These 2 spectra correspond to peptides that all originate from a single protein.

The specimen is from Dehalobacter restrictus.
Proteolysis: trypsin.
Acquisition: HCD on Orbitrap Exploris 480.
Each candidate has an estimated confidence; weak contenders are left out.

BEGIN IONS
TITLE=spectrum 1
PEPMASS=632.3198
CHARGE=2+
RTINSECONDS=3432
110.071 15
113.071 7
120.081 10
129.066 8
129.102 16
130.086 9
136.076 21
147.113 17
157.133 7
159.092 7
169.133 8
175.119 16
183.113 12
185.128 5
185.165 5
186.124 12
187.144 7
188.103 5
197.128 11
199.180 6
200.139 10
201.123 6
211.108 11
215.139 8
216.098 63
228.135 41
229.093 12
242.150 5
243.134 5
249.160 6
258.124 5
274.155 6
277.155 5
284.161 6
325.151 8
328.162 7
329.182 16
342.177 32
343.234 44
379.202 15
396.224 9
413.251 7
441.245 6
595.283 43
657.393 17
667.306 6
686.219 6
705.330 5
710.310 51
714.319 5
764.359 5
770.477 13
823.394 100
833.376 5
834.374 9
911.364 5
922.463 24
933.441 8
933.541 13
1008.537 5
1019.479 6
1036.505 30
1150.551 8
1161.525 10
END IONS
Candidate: LNNVLDSEFGR [99%]
Peak annotations: 120.081 imm F | 175.119 y1 | 200.139 a2 | 211.108 b2-NH3 | 228.135 b2 | 229.093 NN internal | 325.151 b3-NH3 | 328.162 NNV internal | 342.177 b3 | 413.251 a4 | 441.245 b4 | 595.283 y5 | 710.310 y6 | 823.394 y7 | 922.463 y8 | 1019.479 y9-NH3 | 1036.505 y9 | 1150.551 y10
Probably mixed in: TNIYLGTGVPVK (2+, m/z 631.36): 147.113 y1 | 216.098 b2 | 329.182 b3 | 343.234 y3 | 657.393 y7 | 770.477 y8 | 933.541 y9

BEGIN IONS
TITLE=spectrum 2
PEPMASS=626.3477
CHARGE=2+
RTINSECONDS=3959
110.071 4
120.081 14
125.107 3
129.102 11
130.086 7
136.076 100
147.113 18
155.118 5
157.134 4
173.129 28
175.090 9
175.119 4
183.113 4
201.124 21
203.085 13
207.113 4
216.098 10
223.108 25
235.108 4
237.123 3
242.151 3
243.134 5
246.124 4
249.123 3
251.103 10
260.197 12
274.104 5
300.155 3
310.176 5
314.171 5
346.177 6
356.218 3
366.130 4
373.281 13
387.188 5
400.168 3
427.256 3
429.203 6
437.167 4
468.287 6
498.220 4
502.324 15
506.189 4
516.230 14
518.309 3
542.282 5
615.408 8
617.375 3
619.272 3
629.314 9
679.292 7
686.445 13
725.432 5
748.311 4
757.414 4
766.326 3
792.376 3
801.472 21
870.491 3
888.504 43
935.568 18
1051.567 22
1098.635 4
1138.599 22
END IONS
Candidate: LSYSDAIEILK [99%]
Peak annotations: 129.102 y1-H2O | 130.086 y1-NH3 | 136.076 imm Y | 147.113 y1 | 173.129 a2 | 183.113 b2-H2O | 201.124 b2 | 223.108 SY-CO internal | 243.134 IE internal | 251.103 SY internal | 260.197 y2 | 274.104 SDA internal | 300.155 DAI internal | 314.171 AIE internal | 346.177 b3-H2O | 356.218 IEI internal | 366.130 YSD internal | 373.281 y3 | 387.188 SDAI internal | 427.256 AIEI internal | 437.167 YSDA internal | 502.324 y4 | 615.408 y5 | 619.272 b6-H2O | 686.445 y6 | 801.472 y7 | 870.491 y8-H2O | 888.504 y8 | 1051.567 y9 | 1138.599 y10

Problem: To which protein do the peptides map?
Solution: Asparagine--tRNA ligase (asnS, A0A857DM13).

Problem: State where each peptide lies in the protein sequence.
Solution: LNNVLDSEFGR (297-307), LSYSDAIEILK (308-318).

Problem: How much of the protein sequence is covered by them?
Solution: Out of 463 residues, 22; that is 5%.